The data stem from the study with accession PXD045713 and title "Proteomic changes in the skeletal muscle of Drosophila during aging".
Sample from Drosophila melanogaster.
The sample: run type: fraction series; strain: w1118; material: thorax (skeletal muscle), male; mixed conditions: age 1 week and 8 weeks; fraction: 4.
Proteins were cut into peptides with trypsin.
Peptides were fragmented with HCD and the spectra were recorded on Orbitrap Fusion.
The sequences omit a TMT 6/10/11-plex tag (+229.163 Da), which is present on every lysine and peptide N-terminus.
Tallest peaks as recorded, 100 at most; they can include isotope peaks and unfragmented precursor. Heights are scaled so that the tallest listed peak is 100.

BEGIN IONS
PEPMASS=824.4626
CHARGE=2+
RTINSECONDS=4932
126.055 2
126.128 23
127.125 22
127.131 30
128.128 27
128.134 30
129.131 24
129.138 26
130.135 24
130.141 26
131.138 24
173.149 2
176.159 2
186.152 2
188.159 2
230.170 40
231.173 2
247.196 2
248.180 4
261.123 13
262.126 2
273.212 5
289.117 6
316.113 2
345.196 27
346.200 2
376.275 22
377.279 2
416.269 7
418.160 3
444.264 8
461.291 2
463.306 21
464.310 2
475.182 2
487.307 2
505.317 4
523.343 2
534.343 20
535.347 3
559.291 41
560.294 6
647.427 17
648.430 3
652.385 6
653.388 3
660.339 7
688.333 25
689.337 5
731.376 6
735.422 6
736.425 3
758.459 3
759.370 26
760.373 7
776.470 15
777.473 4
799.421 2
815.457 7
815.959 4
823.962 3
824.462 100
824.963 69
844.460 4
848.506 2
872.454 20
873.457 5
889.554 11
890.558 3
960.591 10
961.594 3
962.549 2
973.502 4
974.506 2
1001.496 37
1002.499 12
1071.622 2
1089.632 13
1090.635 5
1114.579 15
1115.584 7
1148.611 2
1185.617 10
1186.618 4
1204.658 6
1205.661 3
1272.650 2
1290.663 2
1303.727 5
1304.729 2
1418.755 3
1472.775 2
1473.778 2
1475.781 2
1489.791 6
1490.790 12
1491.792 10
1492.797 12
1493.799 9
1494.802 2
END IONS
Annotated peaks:
376.275  y1
463.306  y2
534.343  y3
647.427  y4
776.470  y5
889.554  y6
960.591  y7
1089.632  y8
1204.658  y9
1303.727  y10
345.196  b1
444.264  b2
559.291  b3
688.333  b4
759.370  b5
872.454  b6
1001.496  b7
1114.579  b8
1185.617  b9
1272.650  b10
758.459  y5-H2O
1071.622  y8-H2O
416.269  a2
660.339  a4
731.376  a5
844.460  a6
973.502  a7
815.457  precursor-H2O 2+
824.462  precursor 2+
316.113  int(DEA)
230.170  intact tag
126.128  reporter
127.125  reporter
127.131  reporter
128.128  reporter
128.134  reporter
129.131  reporter
129.138  reporter
130.135  reporter
130.141  reporter
131.138  reporter
231.173  intact tag isotope
346.200  b1 isotope
377.279  y1 isotope
464.310  y2 isotope
535.347  y3 isotope
560.294  b3 isotope
648.430  y4 isotope
689.337  b4 isotope
760.373  b5 isotope
777.473  y5 isotope
815.959  precursor-H2O 2+ isotope
824.963  precursor 2+ isotope
873.457  b6 isotope
890.558  y6 isotope
961.594  y7 isotope
974.506  a7 isotope
1002.499  b7 isotope
1090.635  y8 isotope
1115.584  b8 isotope
1186.618  b9 isotope
1205.661  y9 isotope
1304.729  y10 isotope
Top candidate: DVDEALELASK
Conf.: 0.99
Mods: only the fixed ones
Calculated mass: 1646.9133 Da
Matched intensity: 87%
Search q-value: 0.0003
Observed mass: 1646.911 Da
Residues whose order the peaks leave open: none